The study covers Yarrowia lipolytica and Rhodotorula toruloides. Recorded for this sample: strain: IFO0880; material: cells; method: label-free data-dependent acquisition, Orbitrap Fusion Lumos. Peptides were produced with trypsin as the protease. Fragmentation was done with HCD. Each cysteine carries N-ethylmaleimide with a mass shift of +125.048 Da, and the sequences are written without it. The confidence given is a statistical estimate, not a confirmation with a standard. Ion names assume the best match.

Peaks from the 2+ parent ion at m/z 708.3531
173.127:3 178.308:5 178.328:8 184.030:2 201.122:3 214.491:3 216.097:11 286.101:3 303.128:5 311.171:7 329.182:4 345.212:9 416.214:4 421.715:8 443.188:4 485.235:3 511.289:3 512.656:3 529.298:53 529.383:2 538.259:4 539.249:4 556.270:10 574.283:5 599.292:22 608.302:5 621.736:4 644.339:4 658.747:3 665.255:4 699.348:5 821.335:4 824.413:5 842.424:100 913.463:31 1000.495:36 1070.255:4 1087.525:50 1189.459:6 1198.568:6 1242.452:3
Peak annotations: 842.424 y8+ | 529.298 y5+ | 1087.525 y11+ | 1000.495 y10+ | 913.463 y9+ | 599.292 y12-H2O++ | 216.097 internal SQ | 556.270 b6-H2O+ | 345.212 y3+ | 421.715 y8++ | 311.171 b3-H2O+ | 1198.568 y12-NH3+ | 574.283 b6+ | 699.348 precursor-H2O++ | 824.413 y8-H2O+ | 608.302 y12++ | 303.128 internal SQS | 416.214 b4+ | 329.182 b3+ | 485.235 b5-H2O+ | 511.289 y5-H2O+ | 173.127 a2+ | 201.122 b2+
Candidate: LSQSSAPTDPSPTK
Conf.: 99%
Modified residues: none; Elemental formula: C59H98N16O24; Calculated monoisotopic mass: 1414.6940 Da; Matched intensity: 85%; Precursor neutral mass: 1414.692 Da